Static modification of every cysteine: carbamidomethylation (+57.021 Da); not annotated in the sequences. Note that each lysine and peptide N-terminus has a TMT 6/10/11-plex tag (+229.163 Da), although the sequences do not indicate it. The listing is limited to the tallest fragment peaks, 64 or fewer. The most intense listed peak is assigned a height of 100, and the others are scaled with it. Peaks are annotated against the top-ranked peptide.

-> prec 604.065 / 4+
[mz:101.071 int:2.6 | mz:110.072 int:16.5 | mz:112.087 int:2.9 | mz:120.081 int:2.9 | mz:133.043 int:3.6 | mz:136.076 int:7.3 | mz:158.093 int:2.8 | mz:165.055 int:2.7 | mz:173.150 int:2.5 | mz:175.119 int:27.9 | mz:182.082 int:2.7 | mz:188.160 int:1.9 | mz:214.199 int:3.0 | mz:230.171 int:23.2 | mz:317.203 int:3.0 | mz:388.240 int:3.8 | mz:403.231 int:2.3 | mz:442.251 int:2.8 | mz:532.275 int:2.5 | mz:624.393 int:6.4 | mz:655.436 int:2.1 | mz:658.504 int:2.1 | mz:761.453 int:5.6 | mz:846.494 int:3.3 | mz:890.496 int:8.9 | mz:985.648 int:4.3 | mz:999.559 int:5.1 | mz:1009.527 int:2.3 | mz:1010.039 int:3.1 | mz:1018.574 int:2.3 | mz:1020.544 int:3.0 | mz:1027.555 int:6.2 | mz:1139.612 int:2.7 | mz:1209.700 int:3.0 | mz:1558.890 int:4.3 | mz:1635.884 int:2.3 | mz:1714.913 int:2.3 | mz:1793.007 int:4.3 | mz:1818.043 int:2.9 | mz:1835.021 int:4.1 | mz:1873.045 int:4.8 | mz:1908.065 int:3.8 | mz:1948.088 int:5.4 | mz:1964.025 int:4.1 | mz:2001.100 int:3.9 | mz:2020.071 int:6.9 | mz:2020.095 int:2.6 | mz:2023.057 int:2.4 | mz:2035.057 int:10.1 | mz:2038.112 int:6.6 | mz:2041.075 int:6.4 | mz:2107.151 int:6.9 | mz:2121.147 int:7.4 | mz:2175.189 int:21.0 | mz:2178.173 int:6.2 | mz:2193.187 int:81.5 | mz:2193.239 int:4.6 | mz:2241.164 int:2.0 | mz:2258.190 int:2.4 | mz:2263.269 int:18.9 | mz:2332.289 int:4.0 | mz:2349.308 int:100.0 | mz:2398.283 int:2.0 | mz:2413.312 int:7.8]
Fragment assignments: y1 +Y (182.082); b1 +S (317.203); b4 +PPL (624.393); b5 +H (761.453); b6 +E (890.496); b7 +H (1027.555); b12 (1873.045); b13 +Q (2001.100); a7 (999.559); imm. Q (101.071); imm. H (110.072); imm. C(cam) (133.043); imm. Y (136.076); intact tag (230.171)
Plausible peptides:
#1 SPPLHEHPLYKDQACY (fairly high)
Theoretical neutral mass: 2412.2302 Da | Backbone bonds with an ion: 8 of 15 | Protein match: Large ribosomal subunit protein mL37 (MRPL37, Q9BZE1) | Position in protein: 90-105 | Taxon: Homo sapiens | Neutral mass: 2412.231 Da

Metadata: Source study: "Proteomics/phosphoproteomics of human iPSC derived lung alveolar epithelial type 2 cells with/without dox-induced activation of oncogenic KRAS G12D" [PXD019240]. The biological source of the sample is Homo sapiens. Recorded for this sample: strain: iPSC line with NKX2-1 GFP and SFTPC tdTomato reporters; material: iPSC-derived alveolar epithelial type 2 cells; genotype: doxycycline-inducible KRAS G12D in AAVS1; extract: whole proteome; tmt mix: doxycycline vs vehicle. Digested with trypsin. MS instrument: Q Exactive HF-X. Multiply charged fragments may be listed at their singly charged m/z, since the data were charge-deconvoluted.